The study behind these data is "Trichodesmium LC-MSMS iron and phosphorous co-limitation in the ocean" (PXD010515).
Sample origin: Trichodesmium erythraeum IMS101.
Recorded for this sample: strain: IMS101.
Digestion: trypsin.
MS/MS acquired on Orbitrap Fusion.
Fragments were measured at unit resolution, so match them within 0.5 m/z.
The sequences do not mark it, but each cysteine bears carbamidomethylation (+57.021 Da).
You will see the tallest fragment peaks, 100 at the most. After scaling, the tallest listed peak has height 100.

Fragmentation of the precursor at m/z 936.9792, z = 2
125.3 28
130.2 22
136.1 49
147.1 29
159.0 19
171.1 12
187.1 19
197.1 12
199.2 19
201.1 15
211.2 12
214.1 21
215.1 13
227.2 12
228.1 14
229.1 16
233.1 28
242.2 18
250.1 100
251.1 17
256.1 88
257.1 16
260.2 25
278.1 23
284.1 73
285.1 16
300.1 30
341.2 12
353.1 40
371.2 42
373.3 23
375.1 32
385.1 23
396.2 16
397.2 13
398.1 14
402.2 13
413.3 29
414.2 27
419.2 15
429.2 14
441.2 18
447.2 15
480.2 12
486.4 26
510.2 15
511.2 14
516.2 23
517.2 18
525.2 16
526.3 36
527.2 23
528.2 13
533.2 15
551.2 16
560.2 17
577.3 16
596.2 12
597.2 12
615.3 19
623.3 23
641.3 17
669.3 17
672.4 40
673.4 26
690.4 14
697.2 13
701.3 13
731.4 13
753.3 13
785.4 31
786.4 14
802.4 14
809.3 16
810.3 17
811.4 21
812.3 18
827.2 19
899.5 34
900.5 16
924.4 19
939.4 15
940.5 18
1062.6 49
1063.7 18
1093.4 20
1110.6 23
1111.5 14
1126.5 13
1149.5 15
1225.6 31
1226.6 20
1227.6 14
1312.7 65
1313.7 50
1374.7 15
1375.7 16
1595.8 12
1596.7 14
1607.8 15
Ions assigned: 136.1 [Imm-Y]; 147.1 [y1]; 159.0 [Imm-W]; 242.2 [y2-H2O]; 250.1 [a2]; 260.2 [y2]; 278.1 [b2]; 373.3 [y3]; 375.1 [b3]; 486.4 [y4]; 533.2 [a4]; 615.3 [y5]; 672.4 [y6]; 785.4 [y7]; 786.4 [y7 M+1]; 811.4 [b6]; 899.5 [y8]; 900.5 [y8 M+1]; 1062.6 [y9]; 1063.7 [y9 M+1]; 1225.6 [y10]; 1226.6 [y10 M+1]; 1312.7 [y11]; 1313.7 [y11 M+1]; 1595.8 [y13]; 1596.7 [b13-NH3]
Rank 1: NYPWSYYNLGEILIK, probability 99%
Mods: none
Calculated mass: 1871.9458 Da
Cleavages seen: 13 of 14
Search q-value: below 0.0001
Source protein: TPR repeat (Tery_1499, Q115N9)
Measured neutral mass: 1871.944 Da
Order not shown by the fragments: N1-Y2